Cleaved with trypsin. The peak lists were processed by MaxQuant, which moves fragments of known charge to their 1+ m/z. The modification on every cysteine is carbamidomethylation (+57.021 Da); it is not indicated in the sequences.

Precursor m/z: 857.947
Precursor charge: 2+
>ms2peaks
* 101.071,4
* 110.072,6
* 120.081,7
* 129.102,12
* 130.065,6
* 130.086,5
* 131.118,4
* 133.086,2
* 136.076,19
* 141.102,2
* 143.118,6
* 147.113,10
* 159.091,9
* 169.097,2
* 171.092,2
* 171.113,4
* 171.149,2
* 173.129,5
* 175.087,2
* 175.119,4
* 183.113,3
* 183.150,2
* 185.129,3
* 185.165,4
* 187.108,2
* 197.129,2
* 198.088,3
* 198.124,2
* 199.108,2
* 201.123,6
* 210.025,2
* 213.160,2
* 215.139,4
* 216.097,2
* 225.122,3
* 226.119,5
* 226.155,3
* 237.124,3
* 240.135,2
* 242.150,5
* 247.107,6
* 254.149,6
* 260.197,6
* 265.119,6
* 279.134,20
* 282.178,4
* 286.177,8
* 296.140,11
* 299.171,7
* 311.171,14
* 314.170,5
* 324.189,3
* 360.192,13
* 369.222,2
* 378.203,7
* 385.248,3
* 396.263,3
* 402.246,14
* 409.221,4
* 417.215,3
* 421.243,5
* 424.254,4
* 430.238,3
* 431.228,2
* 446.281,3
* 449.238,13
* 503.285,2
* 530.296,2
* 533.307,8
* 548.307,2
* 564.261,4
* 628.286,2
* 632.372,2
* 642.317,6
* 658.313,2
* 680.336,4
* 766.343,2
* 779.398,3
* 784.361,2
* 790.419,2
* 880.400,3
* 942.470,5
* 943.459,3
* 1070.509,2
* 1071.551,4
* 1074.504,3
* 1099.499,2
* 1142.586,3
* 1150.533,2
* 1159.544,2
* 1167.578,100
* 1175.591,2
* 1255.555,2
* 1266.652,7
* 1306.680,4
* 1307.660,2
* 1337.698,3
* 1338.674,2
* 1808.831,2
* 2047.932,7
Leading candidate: YTLAVPQYVYDGGLR
Confidence: 0.99
Modified residues: none; Intensity explained: 43%; Neutral mass: 1713.879 Da; Order taken from the database: Y1-T2, P6-Q7, Y10-D11, G12-L14
What each peak is:
y10: 1167.578
immonium Y: 136.076
y4: 402.246
b3-18: 360.192
b4: 449.238
internal TLA: 286.177
y11: 1266.652
b3: 378.203
b2: 265.119
b2-18: 247.107
y8: 942.470
a4: 421.243
y1: 175.119
y6: 680.336
immonium Q: 101.071
y7: 779.398
y12: 1337.698
internal TLAV: 385.248
a2: 237.124
b5-18: 530.296
b4-18: 431.228
b5: 548.307
internal PQYVYD: 766.343